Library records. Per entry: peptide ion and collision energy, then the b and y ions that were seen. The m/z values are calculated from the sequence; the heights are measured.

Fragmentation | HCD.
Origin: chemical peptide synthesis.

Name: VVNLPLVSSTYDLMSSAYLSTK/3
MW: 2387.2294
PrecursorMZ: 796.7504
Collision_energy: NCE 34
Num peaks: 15
147.113 250 y1
199.144 125 b2
248.160 99 y2
313.187 237 b3
335.193 199 y3
385.208 999 y7^2+
426.271 78 b4
611.340 124 y5
636.408 62 b6
735.476 66 b7
769.409 95 y7
827.387 130 y15^2+
856.441 328 y8
987.482 192 y9
1215.593 107 y11

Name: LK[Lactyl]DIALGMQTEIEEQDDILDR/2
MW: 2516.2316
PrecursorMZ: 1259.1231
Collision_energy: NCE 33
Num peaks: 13
175.119 691 y1
290.146 204 y2
314.207 263 b2
403.230 207 y3
429.234 999 b3
516.314 266 y4
631.341 313 y5
1003.469 222 y8
1132.512 522 y9
1245.596 326 y10
1374.638 263 y11
1475.686 215 y12
1791.807 625 y15

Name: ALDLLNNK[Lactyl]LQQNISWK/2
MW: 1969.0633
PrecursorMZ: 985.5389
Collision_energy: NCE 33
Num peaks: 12
147.113 435 y1
185.128 185 b2
300.155 999 b3
333.192 170 y2
413.239 368 b4
420.224 540 y3
647.351 206 y5
775.410 156 y6
903.468 137 y7
1016.552 316 y8
1330.711 217 y10
1444.754 127 y11

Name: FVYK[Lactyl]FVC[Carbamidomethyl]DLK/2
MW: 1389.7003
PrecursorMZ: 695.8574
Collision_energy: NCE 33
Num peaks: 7
147.113 594 y1
247.144 999 b2
260.197 575 y2
375.224 282 y3
410.207 81 b3
535.254 66 y4
610.324 251 b4